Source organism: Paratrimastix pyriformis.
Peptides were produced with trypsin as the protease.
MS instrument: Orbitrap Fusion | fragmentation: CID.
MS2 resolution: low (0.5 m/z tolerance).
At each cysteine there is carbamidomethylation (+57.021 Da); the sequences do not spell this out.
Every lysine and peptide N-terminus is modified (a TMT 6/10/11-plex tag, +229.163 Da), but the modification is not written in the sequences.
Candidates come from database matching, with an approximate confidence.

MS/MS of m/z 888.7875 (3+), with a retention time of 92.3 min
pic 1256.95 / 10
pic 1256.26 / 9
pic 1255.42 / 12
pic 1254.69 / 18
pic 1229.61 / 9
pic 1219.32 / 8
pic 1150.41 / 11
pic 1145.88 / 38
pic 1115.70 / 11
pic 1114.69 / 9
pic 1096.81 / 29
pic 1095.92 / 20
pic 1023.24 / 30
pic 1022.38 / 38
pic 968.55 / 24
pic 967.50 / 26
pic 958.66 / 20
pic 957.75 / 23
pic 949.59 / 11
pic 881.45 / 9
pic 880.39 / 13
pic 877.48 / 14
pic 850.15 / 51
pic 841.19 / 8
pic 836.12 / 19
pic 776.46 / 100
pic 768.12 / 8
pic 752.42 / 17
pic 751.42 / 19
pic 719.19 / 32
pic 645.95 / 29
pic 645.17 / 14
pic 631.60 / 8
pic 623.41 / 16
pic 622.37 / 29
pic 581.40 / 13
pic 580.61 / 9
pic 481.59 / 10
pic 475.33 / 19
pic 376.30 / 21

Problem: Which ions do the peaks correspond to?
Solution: 376.30 = y1; 475.33 = y2; 622.37 = y3; 751.42 = y4; 880.39 = y5; 967.50 = y6; 1114.69 = y7; 645.17 = b9^2; 719.19 = b10^2; 1022.38 = b15^2; 1095.92 = b16^2; 841.19 = b12-NH3^2; 881.45 = y5+i

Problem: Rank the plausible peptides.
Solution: HRPNPEAEEFNFSEEFVK
ID confidence: confident